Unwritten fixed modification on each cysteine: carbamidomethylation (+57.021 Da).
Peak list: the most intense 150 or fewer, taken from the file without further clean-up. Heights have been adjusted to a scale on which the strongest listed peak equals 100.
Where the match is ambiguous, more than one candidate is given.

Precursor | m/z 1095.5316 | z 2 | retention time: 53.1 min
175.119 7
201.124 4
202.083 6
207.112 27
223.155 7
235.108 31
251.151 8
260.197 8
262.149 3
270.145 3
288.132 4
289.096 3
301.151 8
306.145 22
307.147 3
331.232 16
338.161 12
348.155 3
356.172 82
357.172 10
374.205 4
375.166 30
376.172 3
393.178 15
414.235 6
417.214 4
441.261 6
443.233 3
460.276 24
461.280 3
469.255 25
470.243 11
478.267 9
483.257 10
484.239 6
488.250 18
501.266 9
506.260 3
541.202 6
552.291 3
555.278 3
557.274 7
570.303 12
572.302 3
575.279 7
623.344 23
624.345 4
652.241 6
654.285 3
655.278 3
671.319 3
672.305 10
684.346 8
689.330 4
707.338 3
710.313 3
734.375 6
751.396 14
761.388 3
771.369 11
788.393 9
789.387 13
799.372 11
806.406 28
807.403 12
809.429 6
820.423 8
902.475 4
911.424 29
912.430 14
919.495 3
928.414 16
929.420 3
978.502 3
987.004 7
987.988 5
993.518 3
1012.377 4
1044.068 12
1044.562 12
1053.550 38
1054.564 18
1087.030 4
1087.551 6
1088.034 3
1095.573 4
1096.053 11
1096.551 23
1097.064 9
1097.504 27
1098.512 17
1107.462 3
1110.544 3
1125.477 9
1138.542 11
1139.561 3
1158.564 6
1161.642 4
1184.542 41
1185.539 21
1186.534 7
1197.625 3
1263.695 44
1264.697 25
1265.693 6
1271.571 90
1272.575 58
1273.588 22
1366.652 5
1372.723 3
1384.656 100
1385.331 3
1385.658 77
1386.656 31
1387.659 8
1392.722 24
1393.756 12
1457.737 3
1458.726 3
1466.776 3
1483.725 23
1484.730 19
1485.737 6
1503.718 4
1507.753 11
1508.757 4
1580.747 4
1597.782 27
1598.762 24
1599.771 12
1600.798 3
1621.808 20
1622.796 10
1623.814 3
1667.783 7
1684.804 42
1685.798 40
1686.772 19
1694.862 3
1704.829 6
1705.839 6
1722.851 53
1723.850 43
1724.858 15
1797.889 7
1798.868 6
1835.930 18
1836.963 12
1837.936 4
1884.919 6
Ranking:
1. SFASLSNVLSSWCQYEALK (firm, 99%)
Modified residues: only the fixed ones
Formula: C98H148N24O31S
Mass error: +1.1 ppm
Residues whose order the peaks leave open: S1-F2, L18-K19
Matched peaks: 260.197 y2, 331.232 y3, 460.276 y4, 623.344 y5, 751.396 y6, 911.424 y7, 1097.504 y8, 1184.542 y9, 1271.571 y10, 1384.656 y11, 1483.725 y12, 1597.782 y13, 1684.804 y14, 1797.889 y15, 1884.919 y16, 235.108 b2, 306.145 b3, 393.178 b4, 506.260 b5, 707.338 b7, 806.406 b8, 919.495 b9, 734.375 y6-NH3, 1366.652 y11-H2O, 1580.747 y13-NH3, 1667.783 y14-NH3, 288.132 b3-H2O, 375.166 b4-H2O, 488.250 b5-H2O, 575.279 b6-H2O, 689.330 b7-H2O, 788.393 b8-H2O, 789.387 b8-NH3, 902.475 b9-NH3, 207.112 a2, 478.267 a5, 1087.030 prec-NH3++, 201.124 int. SL, 202.083 int. SN, 289.096 int. CQ, 301.151 int. SNV, 414.235 int. LSNV, 307.147 b3 13C, 376.172 b4-H2O 13C, 461.280 y4 13C, 624.345 y5 13C, 807.403 b8 13C, 912.430 y7 13C, 1098.512 y8 13C, 1185.539 y9 13C, 1186.534 y9 13C2, 1272.575 y10 13C, 1273.588 y10 13C2, 1385.658 y11 13C, 1386.656 y11 13C2, 1387.659 y11 13C3, 1484.730 y12 13C, 1485.737 y12 13C2, 1685.798 y14 13C

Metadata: The sample under study is from Homo sapiens. Sample details: run type: fraction series; strain: Hep3B; material: cells; health: hepatocellular carcinoma; method: Q Exactive, data-dependent LC-MS/MS; fraction: fraction 19. Fragmented using HCD.